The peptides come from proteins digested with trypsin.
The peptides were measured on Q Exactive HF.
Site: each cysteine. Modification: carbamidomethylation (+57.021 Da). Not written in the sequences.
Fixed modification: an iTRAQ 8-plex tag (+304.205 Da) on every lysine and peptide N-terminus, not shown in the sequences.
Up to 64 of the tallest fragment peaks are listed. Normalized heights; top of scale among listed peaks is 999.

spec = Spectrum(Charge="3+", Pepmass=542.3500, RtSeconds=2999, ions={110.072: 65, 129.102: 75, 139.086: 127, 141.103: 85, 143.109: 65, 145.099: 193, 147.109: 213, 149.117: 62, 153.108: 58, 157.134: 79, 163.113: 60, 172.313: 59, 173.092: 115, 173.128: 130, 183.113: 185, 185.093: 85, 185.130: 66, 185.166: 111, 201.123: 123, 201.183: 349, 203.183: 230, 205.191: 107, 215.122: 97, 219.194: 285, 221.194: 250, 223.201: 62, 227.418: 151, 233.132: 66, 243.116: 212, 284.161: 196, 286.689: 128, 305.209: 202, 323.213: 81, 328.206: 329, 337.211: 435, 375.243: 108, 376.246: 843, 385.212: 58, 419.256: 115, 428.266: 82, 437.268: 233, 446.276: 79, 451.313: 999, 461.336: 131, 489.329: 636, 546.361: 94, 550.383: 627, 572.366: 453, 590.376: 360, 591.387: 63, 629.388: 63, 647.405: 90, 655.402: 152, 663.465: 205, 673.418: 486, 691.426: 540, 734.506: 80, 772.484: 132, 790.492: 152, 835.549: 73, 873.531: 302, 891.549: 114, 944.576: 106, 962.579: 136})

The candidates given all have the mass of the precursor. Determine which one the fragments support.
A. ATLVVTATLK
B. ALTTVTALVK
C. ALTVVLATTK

Answer: B
b and y ions matched to peaks: 3 for A, 12 for B and 4 for C.

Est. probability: 0.99
Peak labels:
  173.092 int(TA)
  173.128 int(TV-CO)
  183.113 int(TV-H2O)
  201.123 int(TV)
  305.209 tag ion
  376.246 b1
  451.313 y1
  461.336 a2
  489.329 b2
  550.383 y2
  572.366 b3-H2O
  590.376 b3
  663.465 y3
  673.418 b4-H2O
  691.426 b4
  734.506 y4
  772.484 b5-H2O
  790.492 b5
  835.549 y5
  873.531 b6-H2O
  891.549 b6
  944.576 b7-H2O
  962.579 b7